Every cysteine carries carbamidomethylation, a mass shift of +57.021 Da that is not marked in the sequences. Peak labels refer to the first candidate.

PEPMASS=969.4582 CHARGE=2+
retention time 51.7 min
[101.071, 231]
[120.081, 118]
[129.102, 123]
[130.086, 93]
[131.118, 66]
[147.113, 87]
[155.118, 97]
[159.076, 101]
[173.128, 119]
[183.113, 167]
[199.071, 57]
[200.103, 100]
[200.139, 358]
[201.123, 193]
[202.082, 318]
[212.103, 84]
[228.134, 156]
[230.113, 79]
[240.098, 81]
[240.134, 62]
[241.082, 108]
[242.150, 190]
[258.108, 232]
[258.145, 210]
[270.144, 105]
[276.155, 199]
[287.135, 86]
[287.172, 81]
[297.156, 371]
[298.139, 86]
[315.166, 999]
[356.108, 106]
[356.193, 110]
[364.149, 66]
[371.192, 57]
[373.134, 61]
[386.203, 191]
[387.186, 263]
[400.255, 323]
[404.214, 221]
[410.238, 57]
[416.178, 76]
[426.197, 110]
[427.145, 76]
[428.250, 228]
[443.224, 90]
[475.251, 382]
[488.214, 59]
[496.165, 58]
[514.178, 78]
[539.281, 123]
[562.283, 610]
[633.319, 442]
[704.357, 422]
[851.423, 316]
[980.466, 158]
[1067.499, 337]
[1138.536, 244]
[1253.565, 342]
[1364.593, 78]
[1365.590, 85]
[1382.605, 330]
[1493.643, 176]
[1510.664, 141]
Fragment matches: y_1 +K at 147.113, y_2 +E at 276.155, y_3 +Q at 404.214, y_4 +A at 475.251, y_5 +S at 562.283, y_6 +A at 633.319, y_7 +A at 704.357, y_8 +F at 851.423, y_9 +E at 980.466, y_10 +S at 1067.499, y_11 +A at 1138.536, y_12 +D at 1253.565, y_13 +E at 1382.605, y_14 +Q at 1510.664, b_2 +LS at 201.123, b_3 +N at 315.166, b_4 +L at 428.250, y_1-H2O at 129.102, y_1-NH3 at 130.086, y_2-H2O at 258.145, y_3-H2O at 386.203, y_3-NH3 at 387.186, y_13-H2O at 1364.593, y_13-NH3 at 1365.590, y_14-NH3 at 1493.643, b_2-H2O at 183.113, b_3-H2O at 297.156, b_3-NH3 at 298.139, b_4-H2O at 410.238, b_5-NH3 at 539.281, a_2 at 173.128, a_3 at 287.172, a_4 at 400.255, internal-AS at 159.076, internal-AQ at 200.103, internal-NL-CO at 200.139, internal-SN at 202.082, internal-AAS-H2O at 212.103, internal-NL at 228.134, internal-AAS at 230.113, internal-QE-H2O at 240.098, internal-LQ at 242.150, internal-QE at 258.108, internal-SAQ at 287.135, internal-NLQ at 356.193, internal-SEF at 364.149, internal-LQE at 371.192, internal-QED at 373.134, internal-SAQE at 416.178, internal-SNLQ at 443.224, imm. Q at 101.071, imm. F at 120.081
Putative peptide: LSNLQEDASEFAASAQEK
Chance of being right: 0.99
Modified residues: none | Chemical formula: C81H128N22O33 | Monoisotopic mass: 1936.9014 Da | Intensity explained: 92% | Backbone bonds with an ion: 16 of 17 | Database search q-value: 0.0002 | Observed mass: 1936.902 Da | Order not shown by the fragments: L1-S2

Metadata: In terms of species, the sample is from Synechococcus elongatus PCC 7942 = FACHB-805. Conditions of this sample: strain: PCC 7942; material: isolated thylakoid membranes; genotype: wild type; medium: BG11; treatment: growth light (40 µmol photons m-2 s-1); time: 14 days. Proteins were subjected to digestion with trypsin. Spectra from Q Exactive.